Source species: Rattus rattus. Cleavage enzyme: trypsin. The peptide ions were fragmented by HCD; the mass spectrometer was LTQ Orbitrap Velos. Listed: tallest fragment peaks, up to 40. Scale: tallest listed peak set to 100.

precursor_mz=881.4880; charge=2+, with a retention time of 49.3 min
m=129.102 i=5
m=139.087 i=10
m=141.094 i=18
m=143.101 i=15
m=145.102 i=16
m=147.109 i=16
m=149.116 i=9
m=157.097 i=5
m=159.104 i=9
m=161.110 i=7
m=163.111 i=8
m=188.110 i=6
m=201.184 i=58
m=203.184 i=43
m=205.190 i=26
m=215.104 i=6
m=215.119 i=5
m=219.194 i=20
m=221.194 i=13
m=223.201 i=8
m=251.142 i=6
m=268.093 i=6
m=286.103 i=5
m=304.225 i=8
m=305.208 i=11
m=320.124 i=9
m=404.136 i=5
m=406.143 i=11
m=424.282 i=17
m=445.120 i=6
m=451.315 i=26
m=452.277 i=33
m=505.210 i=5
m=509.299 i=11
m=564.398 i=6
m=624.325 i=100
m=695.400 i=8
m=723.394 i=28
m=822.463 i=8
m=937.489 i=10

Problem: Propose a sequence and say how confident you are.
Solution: [iTRAQ8plex]-FGDVVDC[Carbamidomethyl]TLK[iTRAQ8plex]
Assignment confidence: 99%

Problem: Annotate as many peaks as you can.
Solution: 451.315 (y1) | 564.398 (y2) | 452.277 (b1) | 509.299 (b2) | 624.325 (b3) | 723.394 (b4) | 822.463 (b5) | 937.489 (b6) | 424.282 (a1) | 695.400 (a4) | 305.208 (intact tag)

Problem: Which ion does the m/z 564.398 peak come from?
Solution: m/z 564.398 represents y2, namely the last 2 residues (LK), charge 1+.

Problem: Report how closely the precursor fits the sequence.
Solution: Theoretical m/z 881.4869; mass error +1.3 ppm.